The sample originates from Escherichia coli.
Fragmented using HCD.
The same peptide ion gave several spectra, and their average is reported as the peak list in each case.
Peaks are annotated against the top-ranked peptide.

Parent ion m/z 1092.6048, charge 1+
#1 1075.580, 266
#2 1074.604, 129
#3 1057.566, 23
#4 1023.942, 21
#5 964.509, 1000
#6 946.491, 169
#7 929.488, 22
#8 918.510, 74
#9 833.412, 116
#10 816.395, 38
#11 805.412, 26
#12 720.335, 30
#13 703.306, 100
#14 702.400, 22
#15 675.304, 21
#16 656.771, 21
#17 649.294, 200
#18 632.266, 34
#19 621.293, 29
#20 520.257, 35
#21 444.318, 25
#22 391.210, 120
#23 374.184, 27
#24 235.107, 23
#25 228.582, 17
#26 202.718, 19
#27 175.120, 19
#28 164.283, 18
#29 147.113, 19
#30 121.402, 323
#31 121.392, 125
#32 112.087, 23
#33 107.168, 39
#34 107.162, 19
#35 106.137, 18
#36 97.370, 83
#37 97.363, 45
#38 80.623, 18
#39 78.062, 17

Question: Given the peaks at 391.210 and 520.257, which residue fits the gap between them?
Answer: It works out to 129.047, which fits glutamate (E) (residue mass 129.043).

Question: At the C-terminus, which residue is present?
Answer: Lysine, written K.

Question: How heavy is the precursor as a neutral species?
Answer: Subtract 1.00728 from the m/z and multiply the result by 1: 1091.598 Da.

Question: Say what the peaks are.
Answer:
- 147.113: y1 +K
- 444.318: y4 +AII
- 702.400: y6 +EE
- 235.107: b2 +AY
- 391.210: b3 +R
- 520.257: b4 +E
- 649.294: b5 +E
- 720.335: b6 +A
- 833.412: b7 +I
- 946.491: b8 +I
- 632.266: b5-NH3
- 703.306: b6-NH3
- 816.395: b7-NH3
- 929.488: b8-NH3
- 621.293: a5
- 805.412: a7
- 918.510: a8
- 1074.604: parent-H2O
- 1075.580: parent-NH3
- 112.087: immonium R-NH3

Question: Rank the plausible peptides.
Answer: AYREEAIIK (prob. 0.99)